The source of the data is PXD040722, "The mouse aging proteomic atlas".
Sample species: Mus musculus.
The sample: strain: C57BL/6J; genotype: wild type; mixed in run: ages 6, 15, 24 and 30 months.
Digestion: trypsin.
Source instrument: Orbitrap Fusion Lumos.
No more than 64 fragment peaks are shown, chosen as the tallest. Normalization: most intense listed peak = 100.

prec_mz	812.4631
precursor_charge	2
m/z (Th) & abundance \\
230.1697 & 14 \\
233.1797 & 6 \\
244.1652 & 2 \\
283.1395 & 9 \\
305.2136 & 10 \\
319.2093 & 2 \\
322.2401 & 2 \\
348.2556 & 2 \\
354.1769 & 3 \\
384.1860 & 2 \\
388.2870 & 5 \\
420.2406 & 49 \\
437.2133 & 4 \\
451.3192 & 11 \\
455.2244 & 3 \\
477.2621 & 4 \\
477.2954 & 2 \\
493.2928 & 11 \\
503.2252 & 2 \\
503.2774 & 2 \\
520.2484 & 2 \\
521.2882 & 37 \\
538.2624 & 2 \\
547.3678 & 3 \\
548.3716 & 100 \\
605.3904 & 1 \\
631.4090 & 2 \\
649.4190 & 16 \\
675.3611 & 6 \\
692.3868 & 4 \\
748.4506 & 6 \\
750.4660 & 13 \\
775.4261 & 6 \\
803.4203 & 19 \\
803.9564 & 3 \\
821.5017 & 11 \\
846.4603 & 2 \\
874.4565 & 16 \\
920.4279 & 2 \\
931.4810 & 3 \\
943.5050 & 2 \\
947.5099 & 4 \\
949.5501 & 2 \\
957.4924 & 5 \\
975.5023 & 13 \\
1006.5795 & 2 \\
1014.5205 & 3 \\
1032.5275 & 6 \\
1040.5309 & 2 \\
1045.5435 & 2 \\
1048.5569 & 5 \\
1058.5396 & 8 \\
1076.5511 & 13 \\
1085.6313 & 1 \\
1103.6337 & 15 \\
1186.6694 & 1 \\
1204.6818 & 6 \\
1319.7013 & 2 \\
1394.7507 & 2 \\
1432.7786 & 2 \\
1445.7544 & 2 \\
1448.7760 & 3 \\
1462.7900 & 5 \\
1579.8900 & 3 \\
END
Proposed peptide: [TMTpro]-DTPGQATTPK[TMTpro] - 99%
Formula: C58[13C]14H120N14[15N]4O23 | Theoretical neutral mass: 1622.9125 Da | Explained intensity: 79% | From protein: Uncharacterized protein C6orf132 homolog (Q91Z58) | Position in protein: 689-698 | Taxon: Mus musculus
Peak annotations: [(283.1395, "internal PGQ"), (305.2136, "cleaved tag"), (354.1769, "internal PGQA"), (384.1860, "internal TPGQ"), (420.2406, "b(1)"), (451.3192, "y(1)"), (455.2244, "internal PGQAT"), (493.2928, "a(2)"), (503.2774, "b(2)-H2O"), (521.2882, "b(2)"), (548.3716, "y(2)"), (631.4090, "y(3)-H2O"), (649.4190, "y(3)"), (675.3611, "b(4)"), (750.4660, "y(4)"), (775.4261, "a(5)"), (803.4203, "b(5)"), (821.5017, "y(5)"), (846.4603, "a(6)"), (874.4565, "b(6)"), (947.5099, "a(7)"), (957.4924, "b(7)-H2O"), (975.5023, "b(7)"), (1006.5795, "y(7)"), (1048.5569, "a(8)"), (1058.5396, "b(8)-H2O"), (1076.5511, "b(8)"), (1085.6313, "y(8)-H2O"), (1103.6337, "y(8)"), (1186.6694, "y(9)-H2O"), (1204.6818, "y(9)")]